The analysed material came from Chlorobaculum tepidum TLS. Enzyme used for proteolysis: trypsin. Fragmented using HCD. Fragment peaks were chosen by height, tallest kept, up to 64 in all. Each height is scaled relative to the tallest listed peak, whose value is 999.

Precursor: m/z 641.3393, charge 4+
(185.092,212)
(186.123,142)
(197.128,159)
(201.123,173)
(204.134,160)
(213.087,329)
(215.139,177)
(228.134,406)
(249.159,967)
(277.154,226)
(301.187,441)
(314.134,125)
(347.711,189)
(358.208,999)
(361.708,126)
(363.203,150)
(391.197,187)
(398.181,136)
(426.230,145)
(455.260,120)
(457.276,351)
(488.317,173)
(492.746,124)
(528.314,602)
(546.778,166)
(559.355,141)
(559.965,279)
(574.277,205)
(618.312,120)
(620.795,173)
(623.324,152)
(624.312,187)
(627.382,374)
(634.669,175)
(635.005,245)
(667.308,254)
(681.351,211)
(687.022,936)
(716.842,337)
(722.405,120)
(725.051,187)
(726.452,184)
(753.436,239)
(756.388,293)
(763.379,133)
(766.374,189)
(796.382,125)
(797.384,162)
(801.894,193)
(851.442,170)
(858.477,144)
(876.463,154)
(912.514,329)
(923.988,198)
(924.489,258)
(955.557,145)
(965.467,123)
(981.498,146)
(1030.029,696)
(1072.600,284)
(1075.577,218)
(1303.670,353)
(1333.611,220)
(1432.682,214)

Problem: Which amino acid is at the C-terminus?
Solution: It is lysine (K).

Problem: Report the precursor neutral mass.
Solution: The neutral mass is 2561.328 Da, from (m/z − 1.00728) × 4.

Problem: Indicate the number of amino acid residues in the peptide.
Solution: Residue count: 25.

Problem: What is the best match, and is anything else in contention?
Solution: GGLYIPDTGKEKPMYGEVVAVGPGK - confident

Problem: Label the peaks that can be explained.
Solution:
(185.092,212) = int(PD-CO)
(186.123,142) = y2-H2O
(197.128,159) = unassigned
(201.123,173) = unassigned
(204.134,160) = y2
(213.087,329) = int(PD)
(215.139,177) = unassigned
(228.134,406) = b3
(249.159,967) = int(LY-CO)
(277.154,226) = int(LY)
(301.187,441) = y3
(314.134,125) = int(PDT)
(347.711,189) = unassigned
(358.208,999) = y4
(361.708,126) = unassigned
(363.203,150) = a4
(391.197,187) = b4
(398.181,136) = unassigned
(426.230,145) = unassigned
(455.260,120) = unassigned
(457.276,351) = y5
(488.317,173) = unassigned
(492.746,124) = unassigned
(528.314,602) = y6
(546.778,166) = unassigned
(559.355,141) = unassigned
(559.965,279) = unassigned
(574.277,205) = unassigned
(618.312,120) = unassigned
(620.795,173) = unassigned
(623.324,152) = unassigned
(624.312,187) = unassigned
(627.382,374) = y7
(634.669,175) = unassigned
(635.005,245) = unassigned
(667.308,254) = unassigned
(681.351,211) = unassigned
(687.022,936) = y20+++
(716.842,337) = unassigned
(722.405,120) = unassigned
(725.051,187) = unassigned
(726.452,184) = y8
(753.436,239) = unassigned
(756.388,293) = unassigned
(763.379,133) = unassigned
(766.374,189) = unassigned
(796.382,125) = unassigned
(797.384,162) = unassigned
(801.894,193) = unassigned
(851.442,170) = unassigned
(858.477,144) = unassigned
(876.463,154) = unassigned
(912.514,329) = y10
(923.988,198) = y18++
(924.489,258) = y18++ 13C
(955.557,145) = unassigned
(965.467,123) = unassigned
(981.498,146) = y19++
(1030.029,696) = y20++
(1072.600,284) = unassigned
(1075.577,218) = y11
(1303.670,353) = y13
(1333.611,220) = unassigned
(1432.682,214) = unassigned

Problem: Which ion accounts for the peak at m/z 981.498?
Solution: The peak at m/z 981.498 is y19++: the last 19 residues (DTGKEKPMYGEVVAVGPGK), charge 2+.